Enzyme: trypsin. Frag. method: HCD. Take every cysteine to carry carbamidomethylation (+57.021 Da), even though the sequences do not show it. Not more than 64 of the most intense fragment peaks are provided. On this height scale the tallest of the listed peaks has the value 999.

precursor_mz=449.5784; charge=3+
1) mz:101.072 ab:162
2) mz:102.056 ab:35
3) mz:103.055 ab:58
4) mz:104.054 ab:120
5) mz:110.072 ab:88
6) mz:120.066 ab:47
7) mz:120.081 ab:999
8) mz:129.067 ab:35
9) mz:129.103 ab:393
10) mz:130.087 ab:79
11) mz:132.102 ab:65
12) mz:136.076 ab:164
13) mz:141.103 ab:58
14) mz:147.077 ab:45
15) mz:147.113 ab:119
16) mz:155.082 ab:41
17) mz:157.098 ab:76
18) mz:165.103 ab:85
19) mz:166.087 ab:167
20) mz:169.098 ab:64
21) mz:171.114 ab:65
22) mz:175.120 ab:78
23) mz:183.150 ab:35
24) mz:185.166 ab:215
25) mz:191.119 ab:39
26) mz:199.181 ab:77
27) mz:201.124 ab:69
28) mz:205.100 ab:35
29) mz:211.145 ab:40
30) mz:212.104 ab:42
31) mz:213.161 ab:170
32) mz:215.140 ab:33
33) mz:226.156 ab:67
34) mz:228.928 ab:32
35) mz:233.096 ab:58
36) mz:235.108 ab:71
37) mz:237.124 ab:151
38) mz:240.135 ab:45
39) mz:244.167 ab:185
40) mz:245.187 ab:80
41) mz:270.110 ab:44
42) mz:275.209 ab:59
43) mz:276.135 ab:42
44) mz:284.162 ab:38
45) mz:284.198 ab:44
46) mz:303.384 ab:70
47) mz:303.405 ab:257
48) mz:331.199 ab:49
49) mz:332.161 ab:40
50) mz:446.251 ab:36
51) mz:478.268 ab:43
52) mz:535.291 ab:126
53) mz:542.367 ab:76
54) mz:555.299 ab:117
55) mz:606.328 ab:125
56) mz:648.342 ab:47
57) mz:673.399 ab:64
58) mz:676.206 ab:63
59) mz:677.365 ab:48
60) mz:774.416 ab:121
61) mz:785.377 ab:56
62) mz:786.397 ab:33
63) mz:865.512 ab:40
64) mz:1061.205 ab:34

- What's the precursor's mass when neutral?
  Take the m/z, subtract 1.00728, multiply what remains by 3, and you get 1345.713 Da.

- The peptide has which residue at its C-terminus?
  Lysine (K)

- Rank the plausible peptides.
  1. GATMVLPAAGFSPK (near certain)

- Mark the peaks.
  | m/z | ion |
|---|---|
| 101.07 | a2 |
| 104.05 | imm M |
| 120.08 | imm F |
| 129.07 | b2 |
| 129.10 | y1-H2O |
| 130.09 | y1-NH3 |
| 147.11 | y1 |
| 157.10 | y3-H2O²⁺ |
| 212.10 | b3-H2O |
| 226.16 | y2-H2O |
| 240.14 | internal PAA |
| 244.17 | y2 |
| 276.14 | internal AGF |
| 331.20 | y3 |
| 332.16 | internal FSP |
| 478.27 | y4 |
| 535.29 | y5 |
| 555.30 | b6-H2O |
| 606.33 | y6 |
| 677.37 | y7 |
| 774.42 | y8 |

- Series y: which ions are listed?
  y1, y2, y3, y4, y5, y6, y7 and y8.

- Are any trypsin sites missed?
  There are none.

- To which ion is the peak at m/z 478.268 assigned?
  The peak at m/z 478.268 is y4: the last 4 residues (FSPK), charge 1+.